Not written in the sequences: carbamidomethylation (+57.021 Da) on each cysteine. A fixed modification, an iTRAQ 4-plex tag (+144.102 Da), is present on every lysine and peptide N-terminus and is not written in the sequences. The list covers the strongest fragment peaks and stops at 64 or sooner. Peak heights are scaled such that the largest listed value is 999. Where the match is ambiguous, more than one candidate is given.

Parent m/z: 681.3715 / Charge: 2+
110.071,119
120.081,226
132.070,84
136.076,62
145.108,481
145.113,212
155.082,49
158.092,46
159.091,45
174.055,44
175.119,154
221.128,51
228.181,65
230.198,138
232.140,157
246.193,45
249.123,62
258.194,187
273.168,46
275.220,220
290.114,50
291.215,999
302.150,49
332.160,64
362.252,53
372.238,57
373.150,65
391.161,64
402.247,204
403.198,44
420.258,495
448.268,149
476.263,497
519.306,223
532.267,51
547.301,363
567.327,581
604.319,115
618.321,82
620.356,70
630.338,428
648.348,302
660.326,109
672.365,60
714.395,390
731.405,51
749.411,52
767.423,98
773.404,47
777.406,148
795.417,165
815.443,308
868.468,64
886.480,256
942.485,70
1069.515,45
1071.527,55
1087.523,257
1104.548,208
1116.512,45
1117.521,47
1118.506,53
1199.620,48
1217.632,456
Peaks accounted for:
y1 +K	291.215
y2 +E	420.258
y3 +F	567.327
y4 +F	714.395
y5 +T	815.443
y6 +A	886.480
y7 +W[Dioxidation]	1104.548
b1 +L	258.194
b2 +W[Dioxidation]	476.263
b3 +A	547.301
b4 +T	648.348
b5 +F	795.417
b6 +F	942.485
b7 +E	1071.527
y2-H2O	402.247
y6-H2O	868.468
y7-NH3	1087.523
b4-H2O	630.338
b5-H2O	777.406
a1	230.198
a2	448.268
a3	519.306
a4	620.356
a5	767.423
parent-H2O++	672.365
int(TF-CO)	221.128
int(TF)	249.123
int(W[Dioxidation]A)	290.114
int(W[Dioxidation]AT-H2O)	373.150
int(W[Dioxidation]AT)	391.161
imm. F	120.081
imm. W	159.091
whole tag	145.108
Peptide matches: {"LW[Dioxidation]ATFFEK": 0.90}
Formula: C61[13C]6H96N12[15N]2O16
Calculated monoisotopic mass: 1360.7271 Da
Precursor error: +1.0 ppm
Protein's organism: Mus musculus

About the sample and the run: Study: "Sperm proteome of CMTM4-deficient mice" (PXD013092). The sample was taken from Mus musculus. Sample details: material: sperm; itraq mix: Cmtm4 knockout and wild type. Proteolysis: trypsin. Acquisition instrument: Q Exactive.